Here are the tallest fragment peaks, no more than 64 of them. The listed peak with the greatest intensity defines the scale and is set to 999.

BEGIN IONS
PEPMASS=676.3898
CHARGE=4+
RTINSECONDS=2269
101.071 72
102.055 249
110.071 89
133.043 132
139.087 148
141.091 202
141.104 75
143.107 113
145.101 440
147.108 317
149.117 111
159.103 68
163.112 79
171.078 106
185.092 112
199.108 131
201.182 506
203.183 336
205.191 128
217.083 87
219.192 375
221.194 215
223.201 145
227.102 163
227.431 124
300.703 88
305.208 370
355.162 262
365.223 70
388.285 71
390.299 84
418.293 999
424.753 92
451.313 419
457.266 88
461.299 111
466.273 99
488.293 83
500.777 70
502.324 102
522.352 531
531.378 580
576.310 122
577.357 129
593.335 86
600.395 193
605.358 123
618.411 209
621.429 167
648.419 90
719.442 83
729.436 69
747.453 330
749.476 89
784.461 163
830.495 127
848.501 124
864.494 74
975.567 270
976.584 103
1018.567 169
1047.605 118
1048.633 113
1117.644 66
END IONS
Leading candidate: [iTRAQ8plex]-LISETTSVC[Carbamidomethyl]K[iTRAQ8plex]PEQVAK[iTRAQ8plex]
ID confidence: near certain
Elemental formula: C97[13C]21H204N29[15N]3O36S | Calculated mass: 2701.5452 Da | Mass error: -5.6 ppm | Explained intensity: 51% | Bonds covered: 11 of 15 | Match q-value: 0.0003 | Observed mass: 2701.530 Da | Order not fixed by the main ion series: T6-V8, C9-K10, P11-E12
Identified fragments: 418.293 b1; 531.378 b2; 522.352 y2; 451.313 y1; 747.453 b4; 975.567 y6; 355.162 internal PEQ; 102.055 imm(E); 618.411 b3; 600.395 b3-H2O; 1018.567 b7-H2O; 621.429 y3; 227.102 internal PE; 784.461 y8++; 133.043 imm(C(cam)); 199.108 internal PE-CO; 830.495 b5-H2O; 848.501 b5; 749.476 y4; 217.083 internal SE; 593.335 internal C[Carbamidomethyl]K[iTRAQ8plex]; 390.299 a1; 488.293 y6++; 864.494 b10++; 101.071 imm(Q); 729.436 b4-H2O; 1117.644 b8-H2O

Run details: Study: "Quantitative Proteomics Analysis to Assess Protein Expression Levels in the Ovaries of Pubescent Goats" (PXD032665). Sampled organism(s): Capra hircus. Sample details: strain: Anhui white goat; material: ovary; itraq mix: prepubertal and pubertal ovaries. The digest was prepared with trypsin. Instrument of acquisition: Q Exactive HF.